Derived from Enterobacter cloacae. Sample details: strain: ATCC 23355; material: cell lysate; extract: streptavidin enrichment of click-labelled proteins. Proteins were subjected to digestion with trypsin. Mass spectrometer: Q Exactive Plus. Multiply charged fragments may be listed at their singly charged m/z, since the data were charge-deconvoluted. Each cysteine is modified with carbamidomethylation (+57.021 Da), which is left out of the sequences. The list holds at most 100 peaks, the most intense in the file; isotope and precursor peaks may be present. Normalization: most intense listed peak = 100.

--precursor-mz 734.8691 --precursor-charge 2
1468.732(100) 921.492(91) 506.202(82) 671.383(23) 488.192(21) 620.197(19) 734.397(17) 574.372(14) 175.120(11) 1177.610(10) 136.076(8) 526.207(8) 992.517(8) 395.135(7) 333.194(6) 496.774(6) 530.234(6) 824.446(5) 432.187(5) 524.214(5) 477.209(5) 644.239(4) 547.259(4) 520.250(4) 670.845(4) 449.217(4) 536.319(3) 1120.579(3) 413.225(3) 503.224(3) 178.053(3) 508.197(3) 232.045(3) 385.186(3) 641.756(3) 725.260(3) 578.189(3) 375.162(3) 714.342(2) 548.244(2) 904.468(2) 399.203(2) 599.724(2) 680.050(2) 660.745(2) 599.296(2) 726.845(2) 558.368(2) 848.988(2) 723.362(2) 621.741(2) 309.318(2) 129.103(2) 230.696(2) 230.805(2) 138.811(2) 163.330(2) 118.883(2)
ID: AGYGGAAPPKGETHR
Chance of being right: 99%
Formula: C63H97N21O20
Calculated monoisotopic mass: 1467.7219 Da
Error: +1.2 ppm
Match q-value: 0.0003
Peak annotations: 136.08 -> Imm-Y; 175.12 -> y1+; 413.23 -> y3+; 449.22 -> a6+; 477.21 -> b6+; 496.77 -> y9++; 520.25 -> b12-NH3++; 530.23 -> b7-H2O+; 548.24 -> b7+; 599.30 -> y5+; 670.85 -> y13++; 824.45 -> y7+; 904.47 -> y8-NH3+; 921.49 -> y8+; 992.52 -> y9+; 1120.58 -> y11+; 1177.61 -> y12+; 1468.73 -> p+